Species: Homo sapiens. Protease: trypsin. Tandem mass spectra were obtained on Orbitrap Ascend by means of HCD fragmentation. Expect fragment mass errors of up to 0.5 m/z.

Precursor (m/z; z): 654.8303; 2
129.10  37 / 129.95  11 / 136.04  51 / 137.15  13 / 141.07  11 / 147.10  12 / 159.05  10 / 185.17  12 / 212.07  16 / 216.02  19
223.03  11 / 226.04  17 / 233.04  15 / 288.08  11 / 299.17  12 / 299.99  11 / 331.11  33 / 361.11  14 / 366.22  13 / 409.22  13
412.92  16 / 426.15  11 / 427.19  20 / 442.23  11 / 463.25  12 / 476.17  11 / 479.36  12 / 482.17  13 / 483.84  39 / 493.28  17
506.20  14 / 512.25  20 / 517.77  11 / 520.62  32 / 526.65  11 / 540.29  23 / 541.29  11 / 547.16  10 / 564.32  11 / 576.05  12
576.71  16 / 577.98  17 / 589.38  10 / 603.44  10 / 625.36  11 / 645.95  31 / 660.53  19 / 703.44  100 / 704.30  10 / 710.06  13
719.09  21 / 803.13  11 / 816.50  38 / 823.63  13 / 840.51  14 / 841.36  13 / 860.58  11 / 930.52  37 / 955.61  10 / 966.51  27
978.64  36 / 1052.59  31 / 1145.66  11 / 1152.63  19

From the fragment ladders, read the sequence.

The precursor, m/z 654.8303 with charge state 2+, has neutral mass 1307.646 Da.

Beginning at water plus a proton (19.018), read the y ions from the C-terminus:
y(n) 185.17: +166.15 = a gap of unknown composition
y(n) 299.17: +114.00 = N
y(n) 427.19: +128.02 = K/Q
y(n) 540.29: +113.10 = L/I
y(n) 703.44: +163.15 = Y
y(n) 816.50: +113.06 = L/I
y(n) 930.52: +114.02 = N
y(n) 1145.66: +215.14 = tentatively K/Q + S, or N + T, order unknown
From the final y ion to the full peptide (MH+): 162.99 = Y

These singly charged ions give only part of the sequence: Y<215.14>NLYL(K/Q)N<166.15>. Read L as L or I.

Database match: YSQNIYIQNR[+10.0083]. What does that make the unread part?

SQ accounts for the 215.14 gap (calc. 215.091).
R[+10.0083] accounts for the 166.15 gap (calc. 166.109).
Peptide mass: 1307.650 Da (calculated).

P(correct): 0.99
Fragment annotation:
703.44  y5
816.50  y6
930.52  y7
645.95  parent-H2O^2
540.29  y4
427.19  y3
493.28  b4
233.04  b2-H2O
361.11  b3-H2O
299.17  y2
185.17  y1
476.17  b4-NH3
1145.66  y9
541.29  y4 iso1
704.30  y5 iso1
589.38  b5-NH3